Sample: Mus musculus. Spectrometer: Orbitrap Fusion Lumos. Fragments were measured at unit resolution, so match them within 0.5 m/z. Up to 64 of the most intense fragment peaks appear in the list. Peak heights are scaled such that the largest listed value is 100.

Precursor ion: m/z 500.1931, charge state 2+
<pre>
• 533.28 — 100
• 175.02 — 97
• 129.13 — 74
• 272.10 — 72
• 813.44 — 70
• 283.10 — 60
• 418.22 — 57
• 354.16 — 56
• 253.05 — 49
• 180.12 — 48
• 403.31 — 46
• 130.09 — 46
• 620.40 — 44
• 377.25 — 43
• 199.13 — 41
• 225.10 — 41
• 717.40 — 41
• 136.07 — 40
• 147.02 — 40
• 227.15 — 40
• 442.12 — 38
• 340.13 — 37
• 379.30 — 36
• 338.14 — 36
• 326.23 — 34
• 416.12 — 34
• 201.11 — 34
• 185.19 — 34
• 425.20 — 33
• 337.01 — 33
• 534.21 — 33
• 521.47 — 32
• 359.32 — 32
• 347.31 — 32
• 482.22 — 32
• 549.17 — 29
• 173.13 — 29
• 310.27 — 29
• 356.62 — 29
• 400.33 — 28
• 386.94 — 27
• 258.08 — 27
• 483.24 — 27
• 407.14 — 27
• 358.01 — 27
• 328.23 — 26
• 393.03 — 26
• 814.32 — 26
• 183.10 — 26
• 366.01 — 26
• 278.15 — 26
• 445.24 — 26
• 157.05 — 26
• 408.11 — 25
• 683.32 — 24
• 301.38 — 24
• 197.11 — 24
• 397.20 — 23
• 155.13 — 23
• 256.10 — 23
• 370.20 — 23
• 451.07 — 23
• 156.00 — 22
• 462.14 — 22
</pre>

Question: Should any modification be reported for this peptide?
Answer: Yes. Present: phosphorylation on S1.

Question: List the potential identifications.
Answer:
1) S(ph)DPTTDQR (0.95)

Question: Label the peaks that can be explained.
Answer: {"y1": 175.02, "b2-H3PO4": 185.19, "b2": 283.10, "y6^2+": 359.32, "y3-H2O": 400.33, "y3": 418.22, "y5": 620.40, "y6": 717.40}

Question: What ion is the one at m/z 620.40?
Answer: m/z 620.40 is due to y5, that is, the last 5 residues (TTDQR), charge 1+.

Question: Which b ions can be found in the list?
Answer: b2.